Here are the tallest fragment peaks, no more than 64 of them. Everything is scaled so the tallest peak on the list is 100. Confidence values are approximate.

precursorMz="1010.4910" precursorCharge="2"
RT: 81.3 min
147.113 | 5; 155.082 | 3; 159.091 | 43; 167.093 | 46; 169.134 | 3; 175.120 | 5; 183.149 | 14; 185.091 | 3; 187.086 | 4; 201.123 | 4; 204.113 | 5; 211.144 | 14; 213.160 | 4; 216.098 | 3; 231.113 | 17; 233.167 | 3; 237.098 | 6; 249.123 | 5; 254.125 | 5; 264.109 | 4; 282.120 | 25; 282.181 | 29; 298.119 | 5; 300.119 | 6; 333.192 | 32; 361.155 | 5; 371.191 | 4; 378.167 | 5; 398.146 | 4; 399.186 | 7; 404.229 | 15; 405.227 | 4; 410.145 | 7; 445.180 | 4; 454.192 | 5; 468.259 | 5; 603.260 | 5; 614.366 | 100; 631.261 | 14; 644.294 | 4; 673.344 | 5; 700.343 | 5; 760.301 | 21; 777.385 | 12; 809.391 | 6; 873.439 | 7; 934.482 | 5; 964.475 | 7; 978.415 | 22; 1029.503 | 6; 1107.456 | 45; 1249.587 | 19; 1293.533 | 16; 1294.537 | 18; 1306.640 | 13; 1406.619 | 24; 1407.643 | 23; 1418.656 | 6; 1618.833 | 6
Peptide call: H(cam)SYWEFAEWIPLAWK
Est. probability: 0.50
Competing matches: (cam)-HSYWEFAEWIPLAWK, probability 0.15; something unlisted, probability 0.35
Too few site-determining ions to place the modification firmly.
Neutral mass: 2018.967 Da
Peaks accounted for (best match):
| m/z | ion |
|---|---|
| 147.11 | y1 +K |
| 333.19 | y2 +W |
| 404.23 | y3 +A |
| 614.37 | y5 +PL |
| 282.12 | b2 +H(cam)S |
| 445.18 | b3 +Y |
| 631.26 | b4 +W |
| 760.30 | b5 +E |
| 978.42 | b7 +FA |
| 1107.46 | b8 +E |
| 1293.53 | b9 +W |
| 1406.62 | b10 +I |
| 264.11 | b2-H2O |
| 167.09 | a1 |
| 254.13 | a2 |
| 183.15 | int IP-CO |
| 211.14 | int IP |
| 282.18 | int PLA |
| 468.26 | int PLAW |
| 159.09 | Imm-W |
| 1294.54 | b9 iso1 |

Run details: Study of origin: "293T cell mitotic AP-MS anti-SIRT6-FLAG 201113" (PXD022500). The sample material stems from Homo sapiens. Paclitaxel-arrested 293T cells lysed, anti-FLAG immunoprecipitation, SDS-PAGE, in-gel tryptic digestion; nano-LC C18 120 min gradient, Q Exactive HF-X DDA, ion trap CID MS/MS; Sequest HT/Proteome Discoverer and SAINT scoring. Protease: trypsin. Fragmented using HCD.